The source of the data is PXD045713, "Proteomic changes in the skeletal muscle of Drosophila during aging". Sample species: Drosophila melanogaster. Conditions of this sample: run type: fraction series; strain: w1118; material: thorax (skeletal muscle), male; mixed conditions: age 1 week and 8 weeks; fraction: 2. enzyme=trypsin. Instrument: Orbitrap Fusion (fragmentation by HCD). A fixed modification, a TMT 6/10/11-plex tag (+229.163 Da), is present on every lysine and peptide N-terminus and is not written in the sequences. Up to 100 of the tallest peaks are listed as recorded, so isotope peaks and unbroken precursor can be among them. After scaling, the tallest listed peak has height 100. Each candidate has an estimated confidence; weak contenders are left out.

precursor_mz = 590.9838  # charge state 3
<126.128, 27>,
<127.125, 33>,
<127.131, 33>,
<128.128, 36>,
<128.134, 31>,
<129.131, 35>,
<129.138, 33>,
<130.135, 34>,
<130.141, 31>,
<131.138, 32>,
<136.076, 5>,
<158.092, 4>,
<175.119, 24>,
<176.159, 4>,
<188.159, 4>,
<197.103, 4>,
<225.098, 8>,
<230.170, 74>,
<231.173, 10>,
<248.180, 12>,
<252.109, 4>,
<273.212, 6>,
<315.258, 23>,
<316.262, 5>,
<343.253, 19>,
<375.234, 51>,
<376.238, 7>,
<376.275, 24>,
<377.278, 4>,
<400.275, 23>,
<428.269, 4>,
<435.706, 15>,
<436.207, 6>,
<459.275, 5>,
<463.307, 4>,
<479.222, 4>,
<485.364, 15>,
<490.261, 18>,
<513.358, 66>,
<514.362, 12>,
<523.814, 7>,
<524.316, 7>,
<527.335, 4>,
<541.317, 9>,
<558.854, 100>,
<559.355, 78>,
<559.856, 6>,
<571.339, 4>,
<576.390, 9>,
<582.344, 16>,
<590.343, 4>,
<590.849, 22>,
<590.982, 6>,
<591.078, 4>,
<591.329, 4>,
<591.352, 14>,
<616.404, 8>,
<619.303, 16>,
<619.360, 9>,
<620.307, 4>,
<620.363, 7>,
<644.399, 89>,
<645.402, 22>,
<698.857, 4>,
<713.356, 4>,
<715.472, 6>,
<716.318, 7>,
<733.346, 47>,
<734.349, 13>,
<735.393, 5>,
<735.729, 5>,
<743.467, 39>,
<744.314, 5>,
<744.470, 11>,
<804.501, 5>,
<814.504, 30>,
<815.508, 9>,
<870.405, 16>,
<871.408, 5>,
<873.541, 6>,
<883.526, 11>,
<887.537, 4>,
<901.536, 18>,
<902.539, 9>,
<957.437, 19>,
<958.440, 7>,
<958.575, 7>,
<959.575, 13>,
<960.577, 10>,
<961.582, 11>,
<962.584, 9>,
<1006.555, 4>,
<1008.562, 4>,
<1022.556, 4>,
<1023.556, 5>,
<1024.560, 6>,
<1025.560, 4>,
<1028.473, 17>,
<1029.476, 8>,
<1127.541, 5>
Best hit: IGIMVASHNEDTVR
Reliability: confident
Modifications: only the fixed ones
Chemical formula: C72[13C]4H128N21[15N]O24S
Mass error: -0.1 ppm
Matched intensity: 70%
Backbone bonds with an ion: 12 of 13
From protein: Proline dehydrogenase 1, mitochondrial (slgA, Q04499)
Position in protein: 566-579
Neutral mass: 1769.930 Da
Explained peaks: reporter ion at 126.128; reporter ion at 127.125; reporter ion at 127.131; reporter ion at 128.128; reporter ion at 128.134; reporter ion at 129.131; reporter ion at 129.138; reporter ion at 130.135; reporter ion at 130.141; reporter ion at 131.138; y1-NH3 at 158.092; y1 at 175.119; internal SH-CO at 197.103; internal SH at 225.098; cleaved tag at 230.170; cleaved tag M+1 at 231.173; internal HN at 252.109; a1 at 315.258; a1 M+1 at 316.262; b1 at 343.253; y3 at 375.234; y3 M+1 at 376.238; b2 at 400.275; y7^2+ at 435.706; y7^2+ M+1 at 436.207; y8^2+ at 479.222; a3 at 485.364; y4 at 490.261; b3 at 513.358; b3 M+1 at 514.362; p^3+ at 590.982; a4 at 616.404; y5 at 619.303; y5 M+1 at 620.307; b4 at 644.399; b4 M+1 at 645.402; b11^2+ at 698.857; a5 at 715.472; y6-NH3 at 716.318; y6 at 733.346; y6 M+1 at 734.349; b5 at 743.467; b5 M+1 at 744.470; b6 at 814.504; b6 M+1 at 815.508; y7 at 870.405; y7 M+1 at 871.408; a7 at 873.541; b7-H2O at 883.526; b7 at 901.536; b7 M+1 at 902.539; y8 at 957.437; y8 M+1 at 958.440; y9 at 1028.473; y9 M+1 at 1029.476; y10 at 1127.541